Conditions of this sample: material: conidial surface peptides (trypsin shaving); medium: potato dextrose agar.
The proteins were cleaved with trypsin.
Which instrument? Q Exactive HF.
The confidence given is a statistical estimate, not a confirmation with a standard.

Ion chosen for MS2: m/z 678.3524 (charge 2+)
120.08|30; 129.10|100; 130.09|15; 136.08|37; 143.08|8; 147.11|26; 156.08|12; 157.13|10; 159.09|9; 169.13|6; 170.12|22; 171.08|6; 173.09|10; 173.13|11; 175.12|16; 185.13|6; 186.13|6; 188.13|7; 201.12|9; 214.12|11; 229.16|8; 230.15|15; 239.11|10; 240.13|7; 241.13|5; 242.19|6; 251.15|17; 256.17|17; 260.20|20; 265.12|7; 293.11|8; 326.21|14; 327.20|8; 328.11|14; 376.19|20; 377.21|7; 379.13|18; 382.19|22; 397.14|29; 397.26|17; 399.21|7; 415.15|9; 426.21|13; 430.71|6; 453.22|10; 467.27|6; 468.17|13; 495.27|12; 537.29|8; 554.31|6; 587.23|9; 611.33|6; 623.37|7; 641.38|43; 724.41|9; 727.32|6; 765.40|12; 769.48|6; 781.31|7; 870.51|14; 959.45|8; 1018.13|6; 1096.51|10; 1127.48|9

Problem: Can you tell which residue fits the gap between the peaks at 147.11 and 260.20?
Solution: The gap is 113.09, which matches leucine or isoleucine (L/I), residue mass 113.08.

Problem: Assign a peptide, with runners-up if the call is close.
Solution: (pyro)-QDTSATKPFHLK - 0.99

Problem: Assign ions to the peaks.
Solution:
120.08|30 imm F; 129.10|100 y1-H2O; 130.09|15 y1-NH3; 136.08|37 none; 143.08|8 none; 147.11|26 y1; 156.08|12 none; 157.13|10 none; 159.09|9 none; 169.13|6 none; 170.12|22 none; 171.08|6 none; 173.09|10 none; 173.13|11 none; 175.12|16 none; 185.13|6 none; 186.13|6 none; 188.13|7 none; 201.12|9 none; 214.12|11 none; 229.16|8 none; 230.15|15 none; 239.11|10 none; 240.13|7 none; 241.13|5 none; 242.19|6 y2-H2O; 251.15|17 none; 256.17|17 none; 260.20|20 y2; 265.12|7 none; 293.11|8 none; 326.21|14 none; 327.20|8 int TKP; 328.11|14 b3; 376.19|20 none; 377.21|7 none; 379.13|18 none; 382.19|22 int PFH; 397.14|29 b4-H2O; 397.26|17 y3; 399.21|7 none; 415.15|9 b4; 426.21|13 none; 430.71|6 none; 453.22|10 none; 467.27|6 none; 468.17|13 b5-H2O; 495.27|12 int PFHL; 537.29|8 none; 554.31|6 none; 587.23|9 b6; 611.33|6 none; 623.37|7 none; 641.38|43 y5; 724.41|9 none; 727.32|6 none; 765.40|12 none; 769.48|6 y6; 781.31|7 none; 870.51|14 y7; 959.45|8 b9; 1018.13|6 none; 1096.51|10 b10; 1127.48|9 none

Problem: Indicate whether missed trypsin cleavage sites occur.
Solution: Missed sites: 0.

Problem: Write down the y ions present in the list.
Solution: y1, y2, y3, y5, y6 and y7.

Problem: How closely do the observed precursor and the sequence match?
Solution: Compared with the calculated m/z (678.3513), the error amounts to +1.6 ppm.

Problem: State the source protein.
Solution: DUF7907 domain-containing protein (AFUA_4G03830, Q4W9T1, Aspergillus fumigatus), residues 25 to 36.